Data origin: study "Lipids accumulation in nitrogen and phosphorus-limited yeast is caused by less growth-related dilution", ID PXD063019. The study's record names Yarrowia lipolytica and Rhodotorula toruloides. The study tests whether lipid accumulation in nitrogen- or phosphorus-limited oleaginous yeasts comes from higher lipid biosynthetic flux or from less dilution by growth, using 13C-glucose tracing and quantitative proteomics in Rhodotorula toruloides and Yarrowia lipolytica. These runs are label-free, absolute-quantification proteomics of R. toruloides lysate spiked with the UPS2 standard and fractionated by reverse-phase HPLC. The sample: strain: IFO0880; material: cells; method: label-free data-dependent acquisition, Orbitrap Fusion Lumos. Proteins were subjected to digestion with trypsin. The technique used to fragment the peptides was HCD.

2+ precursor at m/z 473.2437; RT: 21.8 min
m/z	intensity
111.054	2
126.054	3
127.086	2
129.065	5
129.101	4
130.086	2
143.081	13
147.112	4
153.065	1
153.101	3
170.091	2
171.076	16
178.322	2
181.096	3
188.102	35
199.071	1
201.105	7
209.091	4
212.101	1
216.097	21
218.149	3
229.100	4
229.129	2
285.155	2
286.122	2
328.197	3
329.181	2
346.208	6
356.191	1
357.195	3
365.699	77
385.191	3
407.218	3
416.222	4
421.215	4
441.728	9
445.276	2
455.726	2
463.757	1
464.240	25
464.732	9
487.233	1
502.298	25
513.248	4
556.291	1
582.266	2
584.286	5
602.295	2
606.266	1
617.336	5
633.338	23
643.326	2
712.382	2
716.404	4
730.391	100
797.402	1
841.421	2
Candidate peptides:
#1 NTPMGVQAK	99%
Monoisotopic mass: 944.4750 Da
Error: -2.2 ppm
Share of listed intensity explained: 79%
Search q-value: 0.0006
Observed mass: 944.473 Da
Order taken from the database: none
Ion assignments: [(129.101, "y1-H2O+"), (130.086, "y1-NH3+"), (147.112, "y1+"), (188.102, "a2+"), (199.071, "b2-NH3+"), (201.105, "internal PM-CO"), (216.097, "b2+"), (218.149, "y2+"), (229.100, "internal PM"), (285.155, "a3+"), (286.122, "internal PMG"), (328.197, "y3-H2O+"), (329.181, "y3-NH3+"), (346.208, "y3+"), (356.191, "internal GVQA"), (365.699, "y7++"), (385.191, "internal PMGV"), (407.218, "y8-H2O++"), (416.222, "y8++"), (445.276, "y4+"), (464.240, "precursor-H2O++"), (464.732, "precursor-NH3++"), (502.298, "y5+"), (513.248, "internal PMGVQ"), (582.266, "b6-H2O+"), (584.286, "internal PMGVQA"), (633.338, "y6+"), (730.391, "y7+")]